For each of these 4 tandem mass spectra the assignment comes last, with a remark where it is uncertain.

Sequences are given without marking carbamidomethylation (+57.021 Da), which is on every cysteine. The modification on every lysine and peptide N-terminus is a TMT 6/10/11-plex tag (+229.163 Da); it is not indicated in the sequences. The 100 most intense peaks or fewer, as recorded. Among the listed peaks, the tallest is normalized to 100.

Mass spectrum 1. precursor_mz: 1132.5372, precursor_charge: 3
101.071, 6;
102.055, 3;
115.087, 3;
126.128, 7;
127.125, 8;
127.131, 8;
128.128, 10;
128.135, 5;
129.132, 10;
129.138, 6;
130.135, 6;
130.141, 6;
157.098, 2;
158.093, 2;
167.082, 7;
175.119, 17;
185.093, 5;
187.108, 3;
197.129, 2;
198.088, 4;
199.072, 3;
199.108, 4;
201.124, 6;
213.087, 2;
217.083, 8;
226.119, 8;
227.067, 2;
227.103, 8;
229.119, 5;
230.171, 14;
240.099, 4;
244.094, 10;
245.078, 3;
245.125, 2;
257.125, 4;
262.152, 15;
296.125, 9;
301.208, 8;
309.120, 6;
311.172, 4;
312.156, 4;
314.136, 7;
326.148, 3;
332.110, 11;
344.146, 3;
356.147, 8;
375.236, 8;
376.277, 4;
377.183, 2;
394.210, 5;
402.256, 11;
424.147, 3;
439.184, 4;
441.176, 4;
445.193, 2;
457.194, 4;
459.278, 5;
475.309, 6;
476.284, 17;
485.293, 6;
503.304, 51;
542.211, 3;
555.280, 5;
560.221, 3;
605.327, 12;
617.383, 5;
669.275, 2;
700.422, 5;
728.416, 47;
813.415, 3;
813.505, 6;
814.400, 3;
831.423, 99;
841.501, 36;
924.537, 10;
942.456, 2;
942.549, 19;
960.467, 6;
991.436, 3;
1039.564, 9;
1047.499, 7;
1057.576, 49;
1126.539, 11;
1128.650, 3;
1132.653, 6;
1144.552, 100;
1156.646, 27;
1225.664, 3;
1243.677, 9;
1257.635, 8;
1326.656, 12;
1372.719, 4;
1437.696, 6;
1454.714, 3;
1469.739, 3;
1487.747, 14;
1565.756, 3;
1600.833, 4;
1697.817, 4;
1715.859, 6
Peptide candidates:
1. ATTPQLTDVSEDLDQQS(ph)LPSEPEETLSR (confidence 0.99)
PTMs: phosphorylation on S17 | Error: +0.9 ppm | Bonds covered: 23 of 27
Assignments: y10 1144.552; y7 831.423; b3 503.304; b8 1057.576; b5 728.416; b6 841.501; b9 1156.646; b7 942.549; y4 476.284; y1 175.119; y2 262.152; whole tag 230.171; b12 1487.747; y5 605.327; y12-H3PO4 1326.656; b2 402.256; int(SED) 332.110; precursor-H2O(3+) 1126.539; b7-H2O 924.537; reporter 129.132; int(DQ) 244.094; reporter 128.128; int(PSE-H2O) 296.125; b8-H2O 1039.564; b10 1243.677; y11 1257.635; int(PQ) 226.119; reporter 127.131; b1 301.208; int(EPE) 356.147; y3 375.236; int(TD) 217.083; int(EP) 227.103; reporter 127.125; y9 1047.499; reporter 126.128; int(PSE) 314.136; int(PS-H2O) 167.082; reporter 130.135; y8 960.467; reporter 130.141; b3-H2O 485.293; reporter 129.138; a6 813.505; b14 1715.859; a3 475.309; immonium Q 101.071; int(LS) 201.124; int(DL) 229.119; a5 700.422; int(PS) 185.093; reporter 128.135; int(PQLTD) 555.280; b11 1372.719; b13 1600.833; int(PEET) 457.194; int(TP) 199.108; int(QQ) 257.125; int(DLD) 344.146; y13-H3PO4 1454.714; y7-NH3 814.400; int(TD-H2O) 199.072; int(VS) 187.108; y7-H2O 813.415; immonium E 102.055; int(ED) 245.078; b12-H2O 1469.739; a9 1128.650; b10-H2O 1225.664; y1-NH3 158.093; int(SEDL) 445.193; y8-H2O 942.456; y2-NH3 245.125; int(ED-H2O) 227.067; int(PS-CO) 157.098; int(PSEPEE) 669.275

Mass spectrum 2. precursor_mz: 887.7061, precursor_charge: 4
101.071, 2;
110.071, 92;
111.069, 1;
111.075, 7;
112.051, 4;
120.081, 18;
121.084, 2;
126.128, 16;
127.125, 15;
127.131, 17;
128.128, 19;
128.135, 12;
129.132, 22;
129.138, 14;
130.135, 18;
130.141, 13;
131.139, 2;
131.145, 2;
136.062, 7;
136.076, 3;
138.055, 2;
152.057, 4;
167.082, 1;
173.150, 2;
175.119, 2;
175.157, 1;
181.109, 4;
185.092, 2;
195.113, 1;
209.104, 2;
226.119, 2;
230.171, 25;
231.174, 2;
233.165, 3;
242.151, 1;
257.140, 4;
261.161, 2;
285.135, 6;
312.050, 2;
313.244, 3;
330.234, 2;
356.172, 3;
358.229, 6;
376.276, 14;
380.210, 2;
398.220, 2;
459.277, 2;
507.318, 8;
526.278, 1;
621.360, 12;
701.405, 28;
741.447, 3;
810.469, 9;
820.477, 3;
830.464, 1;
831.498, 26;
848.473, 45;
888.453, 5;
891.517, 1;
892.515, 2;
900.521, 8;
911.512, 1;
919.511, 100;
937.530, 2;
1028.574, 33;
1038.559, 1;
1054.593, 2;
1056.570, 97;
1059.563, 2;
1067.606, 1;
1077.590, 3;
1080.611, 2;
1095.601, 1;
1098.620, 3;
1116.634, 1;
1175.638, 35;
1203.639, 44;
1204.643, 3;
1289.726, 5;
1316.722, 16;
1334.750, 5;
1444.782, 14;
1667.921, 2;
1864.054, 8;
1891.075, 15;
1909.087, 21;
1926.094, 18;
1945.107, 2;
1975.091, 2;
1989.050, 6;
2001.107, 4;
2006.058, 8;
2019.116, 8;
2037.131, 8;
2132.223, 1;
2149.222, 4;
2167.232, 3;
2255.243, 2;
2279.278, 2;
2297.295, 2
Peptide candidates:
1. QTELFAHFIQPSAQKS(ph)PTS(ph)PLNMK (confidence 0.50)
2. QTELFAHFIQPS(ph)AQKS(ph)PTSPLNMK (confidence 0.30)
3. QTELFAHFIQPS(ph)AQKSPTS(ph)PLNMK (confidence 0.10)
The fragments leave the site open.
Assignments (top candidate): b6 919.511; b7 1056.570; immonium H 110.071; b5 848.473; b8 1203.639; a8 1175.638; a7 1028.574; b4 701.405; y5 831.498; whole tag 230.171; reporter 129.132; reporter 128.128; immonium F 120.081; reporter 130.135; reporter 127.131; b9 1316.722; reporter 126.128; reporter 127.125; y1 376.276; reporter 129.138; b10 1444.782; reporter 130.141; y3 621.360; reporter 128.135; y2 507.318; y6-H3PO4 900.521; y14-H3PO4 2006.058; immonium H isotope 111.075; int(HF) 285.135; b1 358.229; int(HF-CO) 257.140; int(AH-CO) 181.109; int(LF-CO) 233.165; int(FAH) 356.172; a5 820.477; int(PSAQK) 741.447; b8 isotope 1204.643; y8-H3PO4 1098.620; immonium Q 101.071; int(AH) 209.104; whole tag isotope 231.174; reporter 131.139; b2 459.277; int(QP) 226.119; reporter 131.145; int(LF) 261.161; int(PS) 185.092; a1 330.234; immonium F isotope 121.084; int(HFI) 398.220; int(IQ) 242.151; int(HFIQ) 526.278; b7-H2O 1038.559; a6 891.517; int(PS-H2O) 167.082; b5-H2O 830.464

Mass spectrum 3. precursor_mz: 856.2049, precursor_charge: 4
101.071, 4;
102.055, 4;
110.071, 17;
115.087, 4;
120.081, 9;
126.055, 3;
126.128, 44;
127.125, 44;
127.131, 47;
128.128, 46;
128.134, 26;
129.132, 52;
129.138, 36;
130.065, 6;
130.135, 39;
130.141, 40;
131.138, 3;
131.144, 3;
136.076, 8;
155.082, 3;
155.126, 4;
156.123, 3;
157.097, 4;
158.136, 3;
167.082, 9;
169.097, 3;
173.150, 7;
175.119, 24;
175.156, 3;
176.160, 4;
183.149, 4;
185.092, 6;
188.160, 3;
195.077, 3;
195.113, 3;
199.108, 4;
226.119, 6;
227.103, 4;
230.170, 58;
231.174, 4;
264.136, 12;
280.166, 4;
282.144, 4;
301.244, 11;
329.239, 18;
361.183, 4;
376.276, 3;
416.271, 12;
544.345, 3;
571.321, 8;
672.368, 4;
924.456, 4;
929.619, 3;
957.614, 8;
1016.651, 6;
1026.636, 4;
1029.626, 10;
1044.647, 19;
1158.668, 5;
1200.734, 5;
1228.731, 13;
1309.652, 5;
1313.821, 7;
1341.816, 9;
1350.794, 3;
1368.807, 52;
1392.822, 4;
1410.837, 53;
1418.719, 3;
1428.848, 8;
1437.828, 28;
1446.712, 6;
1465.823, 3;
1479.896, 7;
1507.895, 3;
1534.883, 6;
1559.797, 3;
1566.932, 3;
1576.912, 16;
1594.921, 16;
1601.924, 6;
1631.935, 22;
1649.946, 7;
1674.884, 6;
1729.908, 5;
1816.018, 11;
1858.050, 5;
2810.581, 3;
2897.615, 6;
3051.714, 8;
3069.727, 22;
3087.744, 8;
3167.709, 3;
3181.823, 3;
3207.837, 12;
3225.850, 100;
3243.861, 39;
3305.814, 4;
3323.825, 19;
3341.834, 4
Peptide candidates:
1. VSPSKSPSLS(ph)PSPPS(ph)PLEKTPLGER (confidence 0.95)
PTMs: phosphorylation on S10 and phosphorylation on S15 | Error: -0.3 ppm | Bonds covered: 14 of 24
Assignments: whole tag 230.170; b10-H3PO4 1410.837; reporter 129.132; y10 1368.807; reporter 127.131; reporter 128.128; reporter 127.125; reporter 126.128; reporter 130.141; reporter 130.135; reporter 129.138; y11-H3PO4 1437.828; reporter 128.134; y1 175.119; y13-H3PO4 1631.935; b6 1044.647; b1 329.239; b12-H3PO4 1594.921; b8 1228.731; int(PSP-H2O) 264.136; b2 416.271; a1 301.244; y15-H3PO4 1816.018; y7 1029.626; b9 1341.816; int(SP-H2O) 167.082; y5 571.321; b5 957.614; a9 1313.821; y12-H3PO4 1534.883; int(SP) 185.092; a6 1016.651; b12-H2O 1674.884; y8 1158.668; y13 1729.908; a8 1200.734; int(SP-CO) 157.097; immonium E 102.055; int(TP) 199.108; int(PSP) 282.144; whole tag isotope 231.174; y3 361.183; y6 672.368; b6-H2O 1026.636; reporter 131.138; reporter 131.144; b11-H3PO4 1507.895; y10-H2O 1350.794; int(PP) 195.113; a5 929.619

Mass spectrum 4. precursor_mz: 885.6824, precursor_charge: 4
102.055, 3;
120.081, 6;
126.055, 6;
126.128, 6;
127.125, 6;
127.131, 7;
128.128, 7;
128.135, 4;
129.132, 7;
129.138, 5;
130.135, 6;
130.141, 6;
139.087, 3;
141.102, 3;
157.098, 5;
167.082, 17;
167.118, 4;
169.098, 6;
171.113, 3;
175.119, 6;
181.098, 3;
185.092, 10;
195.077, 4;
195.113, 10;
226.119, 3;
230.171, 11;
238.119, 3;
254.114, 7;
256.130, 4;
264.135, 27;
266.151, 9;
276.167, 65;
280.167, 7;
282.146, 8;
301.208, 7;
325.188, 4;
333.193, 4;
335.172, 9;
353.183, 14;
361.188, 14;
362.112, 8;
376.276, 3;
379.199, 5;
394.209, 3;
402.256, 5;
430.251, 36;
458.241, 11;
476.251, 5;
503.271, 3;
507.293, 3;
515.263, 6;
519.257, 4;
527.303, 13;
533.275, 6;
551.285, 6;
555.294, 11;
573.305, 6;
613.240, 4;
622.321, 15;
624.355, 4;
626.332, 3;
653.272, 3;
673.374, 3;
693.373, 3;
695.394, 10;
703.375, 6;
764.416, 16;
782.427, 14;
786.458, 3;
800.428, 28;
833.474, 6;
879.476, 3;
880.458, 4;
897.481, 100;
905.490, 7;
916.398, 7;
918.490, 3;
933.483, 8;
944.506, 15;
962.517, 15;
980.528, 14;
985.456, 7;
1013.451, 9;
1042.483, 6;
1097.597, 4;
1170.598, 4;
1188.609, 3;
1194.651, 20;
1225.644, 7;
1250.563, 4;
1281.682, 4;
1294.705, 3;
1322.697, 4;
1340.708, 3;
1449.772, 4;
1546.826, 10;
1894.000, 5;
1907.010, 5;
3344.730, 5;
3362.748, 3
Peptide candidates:
1. AEPPASPTPPS(ph)PPPPPS(ph)PPASPSLPPAGAIDTR (confidence 0.90)
2. AEPPASPT(ph)PPSPPPPPS(ph)PPASPSLPPAGAIDTR (confidence 0.05)
The fragments leave the site open.
PTMs: phosphorylation on S11 and phosphorylation on S17 | Error: +0.4 ppm | Bonds covered: 18 of 32
Assignments (top candidate): y9 897.481; y2 276.167; b2 430.251; y8 800.428; y12 1194.651; int(SP-H2O) 167.082; b6-H2O 764.416; b8-H2O 962.517; b8 980.528; b6 782.427; int(PPAS) 353.183; b3 527.303; whole tag 230.171; y16 1546.826; int(PP) 195.113; int(SP) 185.092; b5 695.394; int(PPA) 266.151; int(PPS(ph)) 362.112; b1 301.208; reporter 128.128; reporter 129.132; reporter 127.131; y7 703.375; y1 175.119; reporter 126.128; reporter 127.125; reporter 130.135; reporter 130.141; int(PA) 169.098; int(PPASPT) 551.285; a2 402.256; int(SP-CO) 157.098; reporter 129.138; y20-H3PO4 1907.010; int(PAS) 256.130; int(PP-CO) 167.118; b4 624.355; y13 1281.682; reporter 128.135; y9-NH3 880.458; y15 1449.772; y11 1097.597; b12-H3PO4 1340.708; int(PAS-H2O) 238.119; int(PPS(ph)PPP) 653.272; int(PA-CO) 141.102; int(PPAGA) 394.209; int(PPAGAI) 507.293; b7 879.476; int(PAG) 226.119; immonium E 102.055

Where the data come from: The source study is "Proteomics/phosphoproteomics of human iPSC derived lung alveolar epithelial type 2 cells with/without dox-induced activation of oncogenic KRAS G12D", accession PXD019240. The specimen is from Homo sapiens. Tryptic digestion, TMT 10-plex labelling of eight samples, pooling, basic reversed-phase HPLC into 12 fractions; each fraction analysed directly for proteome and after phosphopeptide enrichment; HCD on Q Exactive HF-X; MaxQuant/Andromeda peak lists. Digested with trypsin. Acquisition instrument: Q Exactive HF-X. Multiply charged fragments may be listed at their singly charged m/z, since the data were charge-deconvoluted.